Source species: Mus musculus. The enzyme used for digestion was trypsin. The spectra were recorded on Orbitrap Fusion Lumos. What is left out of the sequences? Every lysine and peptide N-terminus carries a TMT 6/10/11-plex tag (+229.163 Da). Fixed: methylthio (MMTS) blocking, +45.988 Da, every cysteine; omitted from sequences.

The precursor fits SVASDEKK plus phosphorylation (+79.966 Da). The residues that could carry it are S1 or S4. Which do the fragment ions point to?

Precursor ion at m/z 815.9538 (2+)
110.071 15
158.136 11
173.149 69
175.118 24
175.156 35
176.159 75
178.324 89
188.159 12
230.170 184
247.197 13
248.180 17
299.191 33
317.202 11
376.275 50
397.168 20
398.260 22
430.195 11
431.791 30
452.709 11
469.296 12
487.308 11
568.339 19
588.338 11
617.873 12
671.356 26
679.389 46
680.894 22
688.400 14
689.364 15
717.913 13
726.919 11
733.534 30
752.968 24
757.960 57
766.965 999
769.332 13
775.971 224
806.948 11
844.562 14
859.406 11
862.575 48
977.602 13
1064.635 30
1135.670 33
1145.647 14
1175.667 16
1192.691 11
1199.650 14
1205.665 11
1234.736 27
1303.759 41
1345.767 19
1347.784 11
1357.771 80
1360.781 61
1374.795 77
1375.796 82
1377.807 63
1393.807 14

On the basis of y5 at 1064.635, y6 at 1135.670 and y7 at 1234.736, the site that fits is S1, not S4. S1 carries the modification: S[+79.9663]VASDEKK.

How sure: 0.99
Marked peaks: cleaved tag 230.170, y1 376.275, b1 397.168, b2-H3PO4 398.260, b3-H3PO4 469.296, int(EK) 487.308, y6(2+) 568.339, y7(2+) 617.873, b5-H3PO4 671.356, int(SDEK) 689.364, y2 733.534, prec-H3PO4(2+) 766.965, b5 769.332, prec-H2O(2+) 806.948, y3-H2O 844.562, y3 862.575, y4 977.602, y5 1064.635, y6 1135.670, y7 1234.736